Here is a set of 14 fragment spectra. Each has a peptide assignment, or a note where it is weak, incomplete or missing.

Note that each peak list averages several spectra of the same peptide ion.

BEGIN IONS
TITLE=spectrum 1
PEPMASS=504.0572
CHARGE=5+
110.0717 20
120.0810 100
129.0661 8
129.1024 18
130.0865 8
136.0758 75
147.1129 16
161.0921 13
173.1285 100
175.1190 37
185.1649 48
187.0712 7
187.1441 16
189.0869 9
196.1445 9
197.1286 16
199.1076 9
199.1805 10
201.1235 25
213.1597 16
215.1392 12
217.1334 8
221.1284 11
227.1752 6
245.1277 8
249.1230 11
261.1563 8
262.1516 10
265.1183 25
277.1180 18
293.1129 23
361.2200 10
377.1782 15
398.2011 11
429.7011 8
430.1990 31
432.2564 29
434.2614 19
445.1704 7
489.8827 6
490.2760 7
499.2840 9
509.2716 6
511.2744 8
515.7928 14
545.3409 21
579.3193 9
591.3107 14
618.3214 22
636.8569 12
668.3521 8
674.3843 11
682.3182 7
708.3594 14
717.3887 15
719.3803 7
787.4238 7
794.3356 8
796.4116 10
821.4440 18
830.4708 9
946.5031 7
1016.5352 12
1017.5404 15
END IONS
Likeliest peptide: KLPYITFPEGSEEHTYLHAQR (confidence 60%)
Peak assignments: imm. F = 120.0810; imm. Y = 136.0758; y1 = 175.1190; b7²⁺ = 432.2564; imm. H = 110.0717; y4 = 511.2744; internal PYITFP = 719.3803; y6 = 787.4238

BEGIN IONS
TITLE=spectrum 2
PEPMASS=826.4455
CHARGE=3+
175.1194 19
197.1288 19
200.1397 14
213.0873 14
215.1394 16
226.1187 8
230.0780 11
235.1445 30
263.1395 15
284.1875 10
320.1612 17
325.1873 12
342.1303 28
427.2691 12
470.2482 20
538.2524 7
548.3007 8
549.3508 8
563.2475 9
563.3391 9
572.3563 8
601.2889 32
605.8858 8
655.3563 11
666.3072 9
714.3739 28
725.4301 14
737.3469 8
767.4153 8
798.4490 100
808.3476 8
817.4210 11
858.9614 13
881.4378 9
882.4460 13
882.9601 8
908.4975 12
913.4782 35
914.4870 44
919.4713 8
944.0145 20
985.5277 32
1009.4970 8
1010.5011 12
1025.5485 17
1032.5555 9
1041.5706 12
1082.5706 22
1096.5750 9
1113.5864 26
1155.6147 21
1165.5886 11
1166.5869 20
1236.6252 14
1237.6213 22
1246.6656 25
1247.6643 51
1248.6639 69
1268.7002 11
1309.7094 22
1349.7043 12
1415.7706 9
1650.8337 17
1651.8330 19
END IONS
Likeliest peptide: LAKN[Deamidated]YAVGMLFLNKDPELAAAAR (confidence 99%)
Peak assignments: y8 = 798.4490; y9 = 913.4782; internal DPE = 342.1303; y11 = 1155.6147; y18²⁺ = 944.0145; y1 = 175.1194; y19²⁺ = 1025.5485; y16²⁺ = 858.9614; y10 = 1041.5706; y17²⁺ = 908.4975; y12 = 1268.7002; y13 = 1415.7706; y6 = 572.3563

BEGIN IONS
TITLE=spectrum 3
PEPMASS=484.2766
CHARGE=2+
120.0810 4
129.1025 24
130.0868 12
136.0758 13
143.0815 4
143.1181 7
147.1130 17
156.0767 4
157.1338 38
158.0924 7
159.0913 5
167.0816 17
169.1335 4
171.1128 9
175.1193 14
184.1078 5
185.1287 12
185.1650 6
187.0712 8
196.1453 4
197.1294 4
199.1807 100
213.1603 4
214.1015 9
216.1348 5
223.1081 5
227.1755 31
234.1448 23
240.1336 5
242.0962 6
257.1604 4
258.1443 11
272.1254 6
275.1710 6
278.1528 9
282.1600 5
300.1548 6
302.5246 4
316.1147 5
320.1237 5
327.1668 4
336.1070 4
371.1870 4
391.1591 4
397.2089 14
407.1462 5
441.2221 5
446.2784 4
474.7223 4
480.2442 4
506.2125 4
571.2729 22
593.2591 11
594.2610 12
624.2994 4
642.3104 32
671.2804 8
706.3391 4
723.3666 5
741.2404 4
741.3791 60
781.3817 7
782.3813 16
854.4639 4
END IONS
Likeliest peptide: LIVASSYSK (confidence 99%)
Peak assignments: a2 = 199.1807; y7 = 741.3791; y6 = 642.3104; b2 = 227.1755; y1-H2O = 129.1025; y2 = 234.1448; y5 = 571.2729; y1 = 147.1130; y3 = 397.2089; imm. Y = 136.0758; y1-NH3 = 130.0868; internal VAS = 258.1443; internal VA = 171.1128; internal VA-CO = 143.1181; internal IV-CO = 185.1650; y7-H2O = 723.3666; y2-H2O = 216.1348; internal VAS-H2O = 240.1336; y6-H2O = 624.2994; y8 = 854.4639; internal IV = 213.1603

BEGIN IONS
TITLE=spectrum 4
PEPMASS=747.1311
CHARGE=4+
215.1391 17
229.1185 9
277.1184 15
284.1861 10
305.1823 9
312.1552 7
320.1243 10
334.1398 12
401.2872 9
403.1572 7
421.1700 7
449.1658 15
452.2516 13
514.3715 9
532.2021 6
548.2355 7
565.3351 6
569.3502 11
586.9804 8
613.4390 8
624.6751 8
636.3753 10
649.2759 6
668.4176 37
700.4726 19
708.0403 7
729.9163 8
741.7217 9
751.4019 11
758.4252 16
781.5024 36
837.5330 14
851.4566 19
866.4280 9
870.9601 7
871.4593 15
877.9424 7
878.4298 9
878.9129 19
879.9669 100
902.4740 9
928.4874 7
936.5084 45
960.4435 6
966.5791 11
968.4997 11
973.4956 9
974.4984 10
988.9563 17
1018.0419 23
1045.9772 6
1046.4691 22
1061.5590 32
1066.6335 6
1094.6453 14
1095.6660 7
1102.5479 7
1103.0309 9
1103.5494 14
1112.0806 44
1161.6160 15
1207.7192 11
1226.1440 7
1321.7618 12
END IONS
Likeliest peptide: KPMVLVILDGYGYREEQQDN[Deamidated]AIFSAK (confidence 99%)
Peak assignments: b6 = 668.4176; b7 = 781.5024; y18²⁺ = 1046.4691; y15²⁺ = 878.9129; y17²⁺ = 988.9563; y4 = 452.2516; y7 = 751.4019; b5 = 569.3502; y6 = 636.3753; y8 = 866.4280; y3 = 305.1823; y5 = 565.3351; y16²⁺ = 960.4435; b10 = 1066.6335

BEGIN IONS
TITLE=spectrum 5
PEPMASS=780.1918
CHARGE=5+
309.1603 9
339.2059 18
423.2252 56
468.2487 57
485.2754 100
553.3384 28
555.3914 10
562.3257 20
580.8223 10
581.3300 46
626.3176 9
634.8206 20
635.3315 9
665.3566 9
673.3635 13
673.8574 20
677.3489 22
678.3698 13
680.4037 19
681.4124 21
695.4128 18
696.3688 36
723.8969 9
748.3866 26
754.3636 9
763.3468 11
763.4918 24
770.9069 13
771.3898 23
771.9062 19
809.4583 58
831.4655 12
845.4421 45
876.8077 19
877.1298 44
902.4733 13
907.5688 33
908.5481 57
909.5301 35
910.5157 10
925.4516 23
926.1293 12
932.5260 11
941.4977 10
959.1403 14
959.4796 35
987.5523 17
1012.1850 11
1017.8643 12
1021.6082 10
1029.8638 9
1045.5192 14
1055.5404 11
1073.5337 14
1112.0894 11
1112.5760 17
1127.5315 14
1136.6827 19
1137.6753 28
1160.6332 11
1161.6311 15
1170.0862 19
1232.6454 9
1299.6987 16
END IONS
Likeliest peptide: KGGPLADGIVITPSHN[Deamidated]PPEDGGIKYNPPN[Deamidated]GGPADTNVTK (confidence 55%) / KGGPLADGIVITPSHNPPEDGGIKYN[Deamidated]PPN[Deamidated]GGPADTNVTK (confidence 20%) / KGGPLADGIVITPSHN[Deamidated]PPEDGGIKYN[Deamidated]PPNGGPADTNVTK (confidence 15%)
Same sequence; the site is what is uncertain.
Peak assignments under the best match: b9 = 809.4583; b10 = 908.5481; y8²⁺ = 423.2252; y8 = 845.4421; b26³⁺ = 877.1298; b8 = 696.3688; y10 = 959.4796; b12-NH3²⁺ = 553.3384; y7 = 748.3866; b16-NH3²⁺ = 771.3898; y6 = 677.3489; y13²⁺ = 634.8206; y5 = 562.3257; y23²⁺ = 1170.0862; internal GPLA = 339.2059; b23²⁺ = 1112.5760; y9 = 902.4733; b16-H2O²⁺ = 770.9069; b8-H2O = 678.3698; b19²⁺ = 941.4977; b11 = 1021.6082; y13²⁺ 13C = 635.3315; y13-NH3²⁺ = 626.3176; internal NPP = 309.1603

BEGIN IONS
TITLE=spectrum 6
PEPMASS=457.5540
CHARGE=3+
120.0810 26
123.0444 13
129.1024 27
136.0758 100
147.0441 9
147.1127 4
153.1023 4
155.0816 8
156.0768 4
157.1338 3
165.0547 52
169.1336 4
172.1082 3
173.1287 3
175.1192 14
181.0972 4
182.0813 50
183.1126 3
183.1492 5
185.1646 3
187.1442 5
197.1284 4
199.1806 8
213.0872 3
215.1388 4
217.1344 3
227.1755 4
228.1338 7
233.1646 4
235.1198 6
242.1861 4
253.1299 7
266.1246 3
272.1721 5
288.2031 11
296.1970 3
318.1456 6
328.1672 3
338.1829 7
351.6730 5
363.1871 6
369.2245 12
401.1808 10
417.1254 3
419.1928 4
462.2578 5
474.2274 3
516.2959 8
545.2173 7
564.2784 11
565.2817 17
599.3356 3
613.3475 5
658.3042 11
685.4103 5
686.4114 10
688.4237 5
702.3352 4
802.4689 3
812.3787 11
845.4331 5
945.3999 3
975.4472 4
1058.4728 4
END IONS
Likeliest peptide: LKDGEDPGYTLY (confidence 90%)
Peak assignments: imm. Y = 136.0758; y1 = 182.0813; b8 = 812.3787; b6 = 658.3042; internal PGY = 318.1456; internal PGYT = 419.1928; b9 = 975.4472; b10-H2O = 1058.4728; b2 = 242.1861; internal DGED = 417.1254

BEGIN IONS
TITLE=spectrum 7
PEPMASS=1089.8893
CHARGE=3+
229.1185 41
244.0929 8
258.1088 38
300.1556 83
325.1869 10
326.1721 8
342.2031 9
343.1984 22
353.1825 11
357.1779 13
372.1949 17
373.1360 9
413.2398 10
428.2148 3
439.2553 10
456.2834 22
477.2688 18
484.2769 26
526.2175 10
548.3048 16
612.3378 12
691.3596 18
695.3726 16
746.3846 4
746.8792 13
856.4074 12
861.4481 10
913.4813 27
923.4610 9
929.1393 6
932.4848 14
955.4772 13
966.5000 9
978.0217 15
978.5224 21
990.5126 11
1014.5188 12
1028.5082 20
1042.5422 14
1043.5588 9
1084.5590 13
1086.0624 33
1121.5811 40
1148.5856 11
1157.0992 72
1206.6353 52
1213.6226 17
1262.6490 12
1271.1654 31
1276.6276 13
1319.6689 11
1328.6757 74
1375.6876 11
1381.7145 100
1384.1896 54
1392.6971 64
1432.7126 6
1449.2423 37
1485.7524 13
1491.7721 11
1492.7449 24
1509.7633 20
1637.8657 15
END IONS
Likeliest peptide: LDAALQDEVAASEGFLKQPAGKDFAFAGSSVK (confidence 99%)
Peak assignments: y14 = 1381.7145; b3 = 300.1556; y26²⁺ = 1328.6757; y23²⁺ = 1157.0992; y27²⁺ = 1392.6971; y27-NH3²⁺ = 1384.1896; y24²⁺ = 1206.6353; b2 = 229.1185; y22²⁺ = 1121.5811; internal DAA = 258.1088; y28²⁺ = 1449.2423; y21²⁺ = 1086.0624; y25²⁺ = 1271.1654; y9 = 913.4813; b5 = 484.2769; y15-NH3 = 1492.7449; a5 = 456.2834; y19²⁺ 13C = 978.5224; y10 = 1028.5082; y15 = 1509.7633; y14²⁺ = 691.3596; y5 = 477.2688; y12 = 1213.6226; internal AGKD = 372.1949; y6 = 548.3048; y7 = 695.3726; y16 = 1637.8657; y19²⁺ = 978.0217; y20²⁺ = 1042.5422; b9 = 955.4772; y15-NH3²⁺ = 746.8792; internal LQD = 357.1779; b6 = 612.3378; b8 = 856.4074; y25-NH3²⁺ = 1262.6490; y26-H2O²⁺ = 1319.6689; y15-H2O = 1491.7721; y23-NH3²⁺ = 1148.5856; b4-H2O = 353.1825; internal QDE = 373.1360; internal QD = 244.0929; y15-H2O²⁺ = 746.3846; internal ALQD = 428.2148

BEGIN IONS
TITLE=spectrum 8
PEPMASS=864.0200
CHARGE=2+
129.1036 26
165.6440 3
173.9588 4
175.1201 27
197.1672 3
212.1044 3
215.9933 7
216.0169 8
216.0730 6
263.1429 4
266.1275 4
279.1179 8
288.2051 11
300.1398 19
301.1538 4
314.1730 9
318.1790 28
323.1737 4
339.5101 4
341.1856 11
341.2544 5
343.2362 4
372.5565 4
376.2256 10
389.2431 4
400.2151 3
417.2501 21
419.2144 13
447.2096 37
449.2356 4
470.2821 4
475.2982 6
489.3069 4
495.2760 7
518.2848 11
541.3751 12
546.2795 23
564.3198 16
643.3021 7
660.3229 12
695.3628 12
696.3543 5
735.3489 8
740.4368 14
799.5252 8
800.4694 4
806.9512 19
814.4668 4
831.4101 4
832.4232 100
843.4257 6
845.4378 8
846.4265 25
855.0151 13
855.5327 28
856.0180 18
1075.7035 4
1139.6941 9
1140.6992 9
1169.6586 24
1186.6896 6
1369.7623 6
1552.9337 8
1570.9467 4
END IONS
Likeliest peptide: KVISLPAPLRGSAVYR (confidence 90%)
Peak assignments: y1 = 175.1201; y11-NH3 = 1169.6586; precursor-H2O²⁺ = 855.0151; b5 = 541.3751; b15 = 1552.9337; y11 = 1186.6896; y13-NH3 = 1369.7623; b3 = 341.2544; b10 = 1075.7035

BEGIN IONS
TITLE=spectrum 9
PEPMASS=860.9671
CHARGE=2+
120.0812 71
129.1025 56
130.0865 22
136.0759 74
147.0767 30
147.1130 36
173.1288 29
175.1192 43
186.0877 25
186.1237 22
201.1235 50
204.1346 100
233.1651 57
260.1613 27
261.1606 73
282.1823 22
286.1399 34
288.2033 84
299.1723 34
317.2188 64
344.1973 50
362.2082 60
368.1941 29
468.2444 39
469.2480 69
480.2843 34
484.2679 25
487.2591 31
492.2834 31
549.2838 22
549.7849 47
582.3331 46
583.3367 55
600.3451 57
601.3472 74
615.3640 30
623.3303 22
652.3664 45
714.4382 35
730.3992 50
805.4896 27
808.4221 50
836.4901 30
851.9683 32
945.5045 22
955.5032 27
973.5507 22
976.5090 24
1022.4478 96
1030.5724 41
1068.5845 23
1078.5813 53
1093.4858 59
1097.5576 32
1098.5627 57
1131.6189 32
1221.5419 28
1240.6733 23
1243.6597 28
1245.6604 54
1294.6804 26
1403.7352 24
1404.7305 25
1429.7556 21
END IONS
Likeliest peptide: LFTLN[Deamidated]TGHAITAYLGK (confidence 99%)
Peak assignments: y2 = 204.1346; imm. Y = 136.0759; b2 = 261.1606; imm. F = 120.0812; y3 = 317.2188; b3 = 362.2082; a2 = 233.1651; y1-H2O = 129.1025; b3-H2O = 344.1973; y6 = 652.3664; y10 = 1030.5724; y1 = 147.1130; y4 = 480.2843; y11 = 1131.6189; precursor-H2O²⁺ = 851.9683; y8 = 836.4901; b13 = 1404.7305; y1-NH3 = 130.0865; y2-H2O = 186.1237; y9 = 973.5507

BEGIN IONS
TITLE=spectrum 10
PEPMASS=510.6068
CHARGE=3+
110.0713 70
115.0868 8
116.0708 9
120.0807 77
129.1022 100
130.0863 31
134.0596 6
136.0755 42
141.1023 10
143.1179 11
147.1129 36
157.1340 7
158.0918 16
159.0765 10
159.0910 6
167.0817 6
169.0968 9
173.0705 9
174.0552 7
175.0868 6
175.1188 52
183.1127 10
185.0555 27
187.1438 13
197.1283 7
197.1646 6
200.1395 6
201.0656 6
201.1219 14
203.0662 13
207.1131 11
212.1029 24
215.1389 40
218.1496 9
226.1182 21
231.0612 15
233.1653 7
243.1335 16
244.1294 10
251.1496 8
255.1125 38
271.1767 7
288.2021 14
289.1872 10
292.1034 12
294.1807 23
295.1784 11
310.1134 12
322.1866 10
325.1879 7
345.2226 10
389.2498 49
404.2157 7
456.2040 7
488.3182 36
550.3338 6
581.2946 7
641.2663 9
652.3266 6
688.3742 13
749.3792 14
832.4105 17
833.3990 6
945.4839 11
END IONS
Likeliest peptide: LEVN[Deamidated]KLGEELDAAK (confidence 99%)
Peak assignments: y1-H2O = 129.1022; a2 = 215.1389; y1 = 147.1129; y1-NH3 = 130.0863; y8 = 832.4105; b2 = 243.1335; y2-NH3 = 201.1219; y9 = 945.4839; y3 = 289.1872; y2 = 218.1496; y3-H2O = 271.1767; y4 = 404.2157; y2-H2O = 200.1395

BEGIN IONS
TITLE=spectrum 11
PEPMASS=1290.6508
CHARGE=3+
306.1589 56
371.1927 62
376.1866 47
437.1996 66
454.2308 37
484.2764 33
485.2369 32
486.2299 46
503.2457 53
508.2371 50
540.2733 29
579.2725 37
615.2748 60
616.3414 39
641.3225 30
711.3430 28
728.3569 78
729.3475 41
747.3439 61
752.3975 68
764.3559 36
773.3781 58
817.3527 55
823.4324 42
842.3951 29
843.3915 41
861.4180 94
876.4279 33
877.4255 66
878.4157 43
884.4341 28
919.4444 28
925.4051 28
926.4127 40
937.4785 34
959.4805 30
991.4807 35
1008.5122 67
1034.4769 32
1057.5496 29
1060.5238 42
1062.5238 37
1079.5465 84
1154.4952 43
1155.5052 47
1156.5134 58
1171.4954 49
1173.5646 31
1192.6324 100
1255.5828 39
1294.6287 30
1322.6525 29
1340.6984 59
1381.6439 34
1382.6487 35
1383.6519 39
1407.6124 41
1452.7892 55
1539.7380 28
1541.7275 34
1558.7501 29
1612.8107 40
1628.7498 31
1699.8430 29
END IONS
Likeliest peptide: LGQPQDIANAALFLC[Carbamidomethyl]SPAASWVSGQ[Deamidated]ILTVSGGGVQELN (confidence 90%)
Peak assignments: b12 = 1192.6324; b11 = 1079.5465; b7 = 752.3975; b10 = 1008.5122; internal QEL = 371.1927; y8 = 773.3781; b14 = 1452.7892; y4 = 503.2457; y11 = 1060.5238; b8 = 823.4324; y9-NH3 = 843.3915; b15 = 1612.8107; internal PQDI = 454.2308; b11-NH3 = 1062.5238; b10-NH3 = 991.4807; b9 = 937.4785; y4-H2O = 485.2369; y6-H2O = 641.3225; y10 = 959.4805; b16 = 1699.8430; y9-H2O = 842.3951

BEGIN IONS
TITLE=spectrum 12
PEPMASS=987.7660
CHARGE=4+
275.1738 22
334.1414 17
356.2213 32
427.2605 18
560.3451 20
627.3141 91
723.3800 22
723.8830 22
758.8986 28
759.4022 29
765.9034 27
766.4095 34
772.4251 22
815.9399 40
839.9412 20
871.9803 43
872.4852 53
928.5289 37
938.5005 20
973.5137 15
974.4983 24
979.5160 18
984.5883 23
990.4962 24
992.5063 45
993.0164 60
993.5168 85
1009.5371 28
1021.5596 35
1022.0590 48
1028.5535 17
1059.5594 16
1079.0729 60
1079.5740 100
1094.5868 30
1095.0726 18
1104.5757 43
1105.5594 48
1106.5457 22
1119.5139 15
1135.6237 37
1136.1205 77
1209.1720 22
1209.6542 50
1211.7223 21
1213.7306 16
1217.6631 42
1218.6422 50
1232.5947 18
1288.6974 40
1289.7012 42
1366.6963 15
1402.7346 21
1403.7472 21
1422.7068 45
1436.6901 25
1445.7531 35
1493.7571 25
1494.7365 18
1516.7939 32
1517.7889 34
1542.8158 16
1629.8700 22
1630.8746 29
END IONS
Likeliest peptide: LITN[Deamidated]DPEHALLANQFIDGEIILAGSEMLRPDTALAGK (confidence 90%) / LITNDPEHALLAN[Deamidated]QFIDGEIILAGSEMLRPDTALAGK (confidence 5%)
Same sequence; the site is what is uncertain.
Peak assignments under the best match: y21²⁺ 13C = 1079.5740; y22²⁺ 13C = 1136.1205; y21²⁺ = 1079.0729; y17²⁺ 13C = 872.4852; b11 = 1218.6422; y20²⁺ 13C = 1022.0590; b10 = 1105.5594; y17²⁺ = 871.9803; b12 = 1289.7012; y22²⁺ = 1135.6237; y9 = 928.5289; y14 = 1445.7531; y20²⁺ = 1021.5596; b14²⁺ = 766.4095; y15 13C = 1517.7889; y15 = 1516.7939; internal EII = 356.2213; y15²⁺ 13C = 759.4022; y16 13C = 1630.8746; y15²⁺ = 758.8986; y3 = 275.1738; y14²⁺ 13C = 723.8830; y8 = 772.4251; b10 13C = 1106.5457; y14²⁺ = 723.3800; y16 = 1629.8700; b13 = 1403.7472; b15²⁺ = 839.9412; y6 = 560.3451; b29³⁺ = 1059.5594

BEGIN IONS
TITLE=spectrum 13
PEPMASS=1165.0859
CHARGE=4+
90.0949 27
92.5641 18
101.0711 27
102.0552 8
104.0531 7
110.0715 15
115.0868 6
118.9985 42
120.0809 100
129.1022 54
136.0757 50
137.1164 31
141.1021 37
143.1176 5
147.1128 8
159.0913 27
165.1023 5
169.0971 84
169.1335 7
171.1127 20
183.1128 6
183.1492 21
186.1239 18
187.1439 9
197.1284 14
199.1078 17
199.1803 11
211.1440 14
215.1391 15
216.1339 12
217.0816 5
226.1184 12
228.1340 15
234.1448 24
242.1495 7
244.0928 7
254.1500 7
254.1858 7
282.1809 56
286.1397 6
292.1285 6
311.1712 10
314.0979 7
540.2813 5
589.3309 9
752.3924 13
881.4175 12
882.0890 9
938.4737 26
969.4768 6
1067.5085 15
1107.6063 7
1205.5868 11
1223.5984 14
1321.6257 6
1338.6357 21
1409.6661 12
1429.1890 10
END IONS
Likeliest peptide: KPPFPATSGVWGKPTC[Carbamidomethyl]VNNVETLC[Carbamidomethyl]NVPAILAN[Deamidated]GVEWYQNISK (confidence 60%)
Peak assignments: imm. F = 120.0809; internal PAI = 282.1809; y1-H2O = 129.1022; imm. Y = 136.0757; imm. W = 159.0913; imm. Q = 101.0711; y7 = 938.4737; y2 = 234.1448; y11 = 1338.6357; y8 = 1067.5085; y10 = 1223.5984; y6 = 752.3924; y2-H2O = 216.1339; y12 = 1409.6661; y10-H2O = 1205.5868; b6-NH3²⁺ = 311.1712; y5 = 589.3309; y1 = 147.1128; imm. E = 102.0552; internal AN[Deamidated]G = 244.0928; internal GVE = 286.1397

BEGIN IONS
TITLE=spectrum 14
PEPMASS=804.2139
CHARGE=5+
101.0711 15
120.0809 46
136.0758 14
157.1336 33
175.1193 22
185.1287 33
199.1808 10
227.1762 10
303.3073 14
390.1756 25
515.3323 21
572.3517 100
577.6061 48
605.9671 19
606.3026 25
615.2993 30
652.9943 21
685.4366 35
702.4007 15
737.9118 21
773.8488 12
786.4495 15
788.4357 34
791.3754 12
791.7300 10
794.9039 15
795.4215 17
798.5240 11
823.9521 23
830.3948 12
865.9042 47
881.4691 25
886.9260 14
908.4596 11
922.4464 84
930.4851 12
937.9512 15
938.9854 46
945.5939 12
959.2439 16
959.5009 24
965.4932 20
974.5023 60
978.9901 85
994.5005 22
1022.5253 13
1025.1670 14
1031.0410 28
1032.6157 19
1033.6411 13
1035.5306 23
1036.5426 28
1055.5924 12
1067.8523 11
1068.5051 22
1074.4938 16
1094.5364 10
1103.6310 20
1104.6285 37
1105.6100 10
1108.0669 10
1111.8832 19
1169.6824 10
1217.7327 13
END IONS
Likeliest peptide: LAFENPLSHHFAHNDLLLADDATAFSHSFLLGGAVLR (confidence 99%)
Peak assignments: y6 = 572.3517; b17²⁺ = 978.9901; b16²⁺ = 922.4464; y19²⁺ = 974.5023; b15³⁺ = 577.6061; b15²⁺ = 865.9042; imm. F = 120.0809; y18²⁺ = 938.9854; y7 = 685.4366; y15²⁺ = 788.4357; b2 = 185.1287; a2 = 157.1336; b16³⁺ = 615.2993; y20²⁺ = 1031.0410; y17²⁺ = 881.4691; b18²⁺ = 1035.5306; y16²⁺ = 823.9521; y1 = 175.1193; y5 = 515.3323; b17³⁺ = 652.9943; y14²⁺ = 737.9118; y19-H2O²⁺ = 965.4932; y10 = 1032.6157; y13²⁺ = 702.4007; y20-NH3²⁺ = 1022.5253; y9 = 945.5939; y8 = 798.5240; internal LL = 227.1762; internal LL-CO = 199.1808; y11 = 1169.6824

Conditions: Species sampled: Escherichia coli. Peptides were fragmented with HCD.